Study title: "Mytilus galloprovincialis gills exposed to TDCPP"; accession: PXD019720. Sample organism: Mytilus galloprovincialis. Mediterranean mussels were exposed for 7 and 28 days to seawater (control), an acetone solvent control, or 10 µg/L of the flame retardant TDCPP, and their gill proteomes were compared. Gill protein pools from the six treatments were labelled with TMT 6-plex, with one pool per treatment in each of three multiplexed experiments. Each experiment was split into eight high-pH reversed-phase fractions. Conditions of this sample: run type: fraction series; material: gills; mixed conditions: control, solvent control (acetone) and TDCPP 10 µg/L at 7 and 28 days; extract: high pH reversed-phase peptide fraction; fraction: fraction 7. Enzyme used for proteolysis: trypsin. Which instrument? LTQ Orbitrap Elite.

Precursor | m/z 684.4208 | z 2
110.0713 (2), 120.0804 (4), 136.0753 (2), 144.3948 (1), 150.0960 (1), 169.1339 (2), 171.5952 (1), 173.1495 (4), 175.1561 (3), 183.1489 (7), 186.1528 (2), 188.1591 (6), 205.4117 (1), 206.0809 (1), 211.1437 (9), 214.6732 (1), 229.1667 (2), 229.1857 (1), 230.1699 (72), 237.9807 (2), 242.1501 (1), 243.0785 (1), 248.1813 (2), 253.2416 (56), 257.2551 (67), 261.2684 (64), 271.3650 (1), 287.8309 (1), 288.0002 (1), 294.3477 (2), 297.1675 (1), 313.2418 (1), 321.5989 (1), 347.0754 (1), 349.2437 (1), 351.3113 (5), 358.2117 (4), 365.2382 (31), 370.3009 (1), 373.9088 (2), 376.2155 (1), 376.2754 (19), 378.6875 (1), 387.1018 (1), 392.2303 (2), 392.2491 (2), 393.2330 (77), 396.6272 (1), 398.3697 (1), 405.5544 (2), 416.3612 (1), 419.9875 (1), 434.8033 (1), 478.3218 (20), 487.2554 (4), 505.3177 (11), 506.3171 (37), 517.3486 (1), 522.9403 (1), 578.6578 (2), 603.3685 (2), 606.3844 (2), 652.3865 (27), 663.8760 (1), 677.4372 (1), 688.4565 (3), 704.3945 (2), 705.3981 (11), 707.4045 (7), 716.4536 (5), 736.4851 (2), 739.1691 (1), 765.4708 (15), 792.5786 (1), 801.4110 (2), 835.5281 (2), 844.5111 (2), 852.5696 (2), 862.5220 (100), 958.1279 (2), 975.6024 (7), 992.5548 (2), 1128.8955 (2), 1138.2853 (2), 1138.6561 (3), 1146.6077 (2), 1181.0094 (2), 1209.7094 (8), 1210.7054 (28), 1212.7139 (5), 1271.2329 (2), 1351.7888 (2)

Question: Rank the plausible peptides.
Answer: [+229.1629]-YIPLFEK[+229.1629] (99%)

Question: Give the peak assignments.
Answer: 120.08 -> immonium F, 136.08 -> immonium Y, 183.15 -> internal-IP-28, 211.14 -> internal-IP, 230.17 -> tag ion, 358.21 -> internal-PLF, 365.24 -> a1, 376.28 -> y1, 393.23 -> b1, 478.32 -> a2, 487.26 -> internal-PLFE, 505.32 -> y2, 506.32 -> b2, 603.37 -> b3, 652.39 -> y3, 688.46 -> a4, 716.45 -> b4, 765.47 -> y4, 844.51 -> y5-18, 862.52 -> y5, 975.60 -> y6

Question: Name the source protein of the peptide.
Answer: Nucleosome assembly protein 1-like 1 (MGAL_10B091183, A0A8B6DP77), residues 168 to 174 (shared; other genes: 1).

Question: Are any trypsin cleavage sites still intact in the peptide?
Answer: No.

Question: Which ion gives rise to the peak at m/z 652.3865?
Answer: m/z 652.3865 is identified as y3, representing the last 3 residues (FEK), charge 1+.

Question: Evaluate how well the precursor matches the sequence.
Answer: The m/z calculates to 684.4206, so the error is +0.3 ppm.